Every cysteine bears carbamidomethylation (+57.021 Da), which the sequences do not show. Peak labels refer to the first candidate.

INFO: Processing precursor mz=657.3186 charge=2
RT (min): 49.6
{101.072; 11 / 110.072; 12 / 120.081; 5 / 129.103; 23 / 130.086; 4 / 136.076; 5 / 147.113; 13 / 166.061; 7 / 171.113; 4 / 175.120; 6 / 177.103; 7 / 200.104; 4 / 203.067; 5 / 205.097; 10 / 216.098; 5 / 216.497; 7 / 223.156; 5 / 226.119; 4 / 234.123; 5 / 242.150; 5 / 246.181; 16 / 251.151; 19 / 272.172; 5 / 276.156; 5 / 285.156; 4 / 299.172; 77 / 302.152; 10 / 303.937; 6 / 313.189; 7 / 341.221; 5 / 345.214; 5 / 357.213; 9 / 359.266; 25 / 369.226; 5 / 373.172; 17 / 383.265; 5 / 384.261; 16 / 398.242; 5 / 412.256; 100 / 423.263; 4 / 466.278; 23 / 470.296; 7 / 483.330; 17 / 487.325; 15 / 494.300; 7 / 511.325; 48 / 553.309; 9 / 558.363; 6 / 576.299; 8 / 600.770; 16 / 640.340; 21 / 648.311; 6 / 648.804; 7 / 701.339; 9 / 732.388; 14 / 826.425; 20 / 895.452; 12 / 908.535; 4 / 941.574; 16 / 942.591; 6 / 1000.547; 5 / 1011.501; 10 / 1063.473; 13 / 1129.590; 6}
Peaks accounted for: Q immonium = 101.072 | y1+ = 175.120 | b2+ = 203.067 | y2+ = 272.172 | y3+ = 369.226 | y4+ = 466.278 | y5+ = 553.309 | y6+ = 640.340 | parent-NH3++ = 648.311 | y7+ = 826.425 | y9+ = 1011.501
Interpretation: SDVGQWSSPPPR via the M+1 peak
Match probability: 90%
Modified residues: none
Intensity explained: 15%
Cleavages seen: 9 of 11
Stretches of unproven order: S1-D2, G4-Q5

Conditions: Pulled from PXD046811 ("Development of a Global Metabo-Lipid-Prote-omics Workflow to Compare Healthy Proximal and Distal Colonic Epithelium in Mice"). Sample: Mus musculus. Experimental condition: genotype: wild type; health: healthy. Protein cleavage by trypsin. The instrument was Q Exactive HF-X, and the fragmentation method was HCD.